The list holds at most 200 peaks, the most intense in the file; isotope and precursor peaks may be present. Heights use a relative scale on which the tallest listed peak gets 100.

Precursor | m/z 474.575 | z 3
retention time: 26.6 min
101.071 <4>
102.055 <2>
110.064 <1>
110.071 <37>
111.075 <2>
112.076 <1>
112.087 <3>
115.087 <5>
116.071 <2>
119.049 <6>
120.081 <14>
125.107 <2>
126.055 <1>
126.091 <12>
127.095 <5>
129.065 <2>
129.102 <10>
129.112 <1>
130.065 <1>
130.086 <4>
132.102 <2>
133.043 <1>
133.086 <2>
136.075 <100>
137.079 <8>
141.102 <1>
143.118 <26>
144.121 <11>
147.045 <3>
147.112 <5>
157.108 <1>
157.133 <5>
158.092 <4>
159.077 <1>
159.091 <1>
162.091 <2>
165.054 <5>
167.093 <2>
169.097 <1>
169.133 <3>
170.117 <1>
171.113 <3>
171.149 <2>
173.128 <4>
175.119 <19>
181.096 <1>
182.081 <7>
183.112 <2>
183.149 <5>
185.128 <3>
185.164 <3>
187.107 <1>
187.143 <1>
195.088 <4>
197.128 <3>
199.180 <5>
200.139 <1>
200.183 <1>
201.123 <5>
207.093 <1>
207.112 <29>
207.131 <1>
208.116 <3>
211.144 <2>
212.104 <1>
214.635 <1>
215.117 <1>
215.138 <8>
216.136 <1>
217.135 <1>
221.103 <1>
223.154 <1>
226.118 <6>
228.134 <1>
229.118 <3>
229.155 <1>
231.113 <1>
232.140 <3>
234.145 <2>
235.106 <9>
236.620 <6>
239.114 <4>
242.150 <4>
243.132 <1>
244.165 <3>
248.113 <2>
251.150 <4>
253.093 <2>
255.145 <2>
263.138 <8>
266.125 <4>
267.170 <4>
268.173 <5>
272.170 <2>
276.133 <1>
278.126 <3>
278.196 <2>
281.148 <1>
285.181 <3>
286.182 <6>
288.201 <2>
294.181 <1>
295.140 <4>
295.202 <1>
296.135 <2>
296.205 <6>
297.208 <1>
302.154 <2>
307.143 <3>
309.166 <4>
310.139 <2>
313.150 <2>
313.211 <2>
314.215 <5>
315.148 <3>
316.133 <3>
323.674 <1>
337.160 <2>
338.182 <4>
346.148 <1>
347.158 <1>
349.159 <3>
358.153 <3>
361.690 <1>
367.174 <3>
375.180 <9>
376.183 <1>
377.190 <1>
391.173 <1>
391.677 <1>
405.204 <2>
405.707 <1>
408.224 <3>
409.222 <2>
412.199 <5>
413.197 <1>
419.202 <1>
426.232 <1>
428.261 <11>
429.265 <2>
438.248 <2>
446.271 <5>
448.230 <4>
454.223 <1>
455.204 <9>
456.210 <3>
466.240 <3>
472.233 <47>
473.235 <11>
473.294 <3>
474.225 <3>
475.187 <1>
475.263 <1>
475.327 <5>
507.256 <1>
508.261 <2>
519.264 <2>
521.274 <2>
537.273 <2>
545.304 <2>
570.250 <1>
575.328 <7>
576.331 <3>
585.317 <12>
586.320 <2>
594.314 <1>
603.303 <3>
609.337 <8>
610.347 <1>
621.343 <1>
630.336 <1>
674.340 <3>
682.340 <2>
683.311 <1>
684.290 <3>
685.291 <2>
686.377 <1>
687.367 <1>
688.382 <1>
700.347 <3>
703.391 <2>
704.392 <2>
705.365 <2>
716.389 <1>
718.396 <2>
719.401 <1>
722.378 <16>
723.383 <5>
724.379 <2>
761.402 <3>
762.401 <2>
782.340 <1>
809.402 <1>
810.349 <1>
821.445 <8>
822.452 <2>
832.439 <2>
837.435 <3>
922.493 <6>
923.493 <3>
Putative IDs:
1) YAAGHTVHLPPCR: confident
Formula: C63H96N20O16S
Matched intensity: 50%
Protein match: Fibulin-2 (FBLN2, P98095)
Taxon: Homo sapiens
Order taken from the database: Y1-A2, A3-H5
Assignments: y1 (175.119); y2 (278.126); y3 (375.180); y4 (472.233); y4++ (236.620); y5 (585.317); y6 (722.378); y6++ (361.690); y7 (821.445); y8 (922.493); y11++ (594.314); b2 (235.106); b7 (700.347); b8++ (419.202); y1-H2O (157.108); y1-NH3 (158.092); y3-NH3 (358.153); y4-H2O (454.223); y4-NH3 (455.204); y9-H2O++ (521.274); a2 (207.112); internal-AG-CO (101.071); internal-AG (129.065); internal-GH-CO (167.093); internal-TV-CO (173.128); internal-TV-H2O (183.112); internal-LP-CO (183.149); internal-GH (195.088); internal-TV (201.123); internal-LP (211.144); internal-HT-H2O (221.103); internal-HL-CO (223.154); internal-HT (239.114); internal-HL (251.150); internal-AGH (266.125); internal-GHT (296.135); internal-AAGH (337.160); internal-HTV (338.182); internal-AGHT (367.174); imm H (110.071); imm R-NH3 (112.087); imm R (129.112); imm Y (136.075); imm H isotope (111.075); imm Y isotope (137.079); a2 isotope (208.116); y3 isotope (376.183); y4-NH3 isotope (456.210); y4 isotope (473.235); y5 isotope (586.320); y6 isotope (723.383); y7 isotope (822.452); y8 isotope (923.493)

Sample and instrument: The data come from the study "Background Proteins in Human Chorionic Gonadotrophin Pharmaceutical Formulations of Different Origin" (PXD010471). organism=Homo sapiens. Digestion of the proteins employed trypsin. Acquired on Q Exactive with HCD.